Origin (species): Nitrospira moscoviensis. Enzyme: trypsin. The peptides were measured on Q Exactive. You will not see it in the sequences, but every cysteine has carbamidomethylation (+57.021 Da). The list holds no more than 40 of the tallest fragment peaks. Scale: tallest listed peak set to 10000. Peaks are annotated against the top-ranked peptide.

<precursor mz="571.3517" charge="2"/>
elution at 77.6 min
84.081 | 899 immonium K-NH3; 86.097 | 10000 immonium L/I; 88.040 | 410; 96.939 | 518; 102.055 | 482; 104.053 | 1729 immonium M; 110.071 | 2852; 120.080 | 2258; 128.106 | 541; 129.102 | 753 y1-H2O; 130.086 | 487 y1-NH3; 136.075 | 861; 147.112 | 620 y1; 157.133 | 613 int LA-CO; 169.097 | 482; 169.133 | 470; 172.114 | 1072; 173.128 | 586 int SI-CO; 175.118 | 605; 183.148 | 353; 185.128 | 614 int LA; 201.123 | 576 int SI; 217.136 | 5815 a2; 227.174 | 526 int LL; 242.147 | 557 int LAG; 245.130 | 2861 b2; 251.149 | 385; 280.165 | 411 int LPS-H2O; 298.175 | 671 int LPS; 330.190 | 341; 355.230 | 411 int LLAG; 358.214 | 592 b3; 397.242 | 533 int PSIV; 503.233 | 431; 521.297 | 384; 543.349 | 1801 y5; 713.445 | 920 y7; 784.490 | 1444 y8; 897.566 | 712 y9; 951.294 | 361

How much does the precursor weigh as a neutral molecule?
1140.689 Da, which is the difference m/z − 1.00728 multiplied by 2.

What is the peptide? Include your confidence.
MLLAGLPSIVK (almost certain)

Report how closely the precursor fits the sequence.
theoretical_mz=571.3543; error=-4.6 ppm.

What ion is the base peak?
m/z 86.097 corresponds to immonium L/I, i.e. the immonium ion of leucine or isoleucine.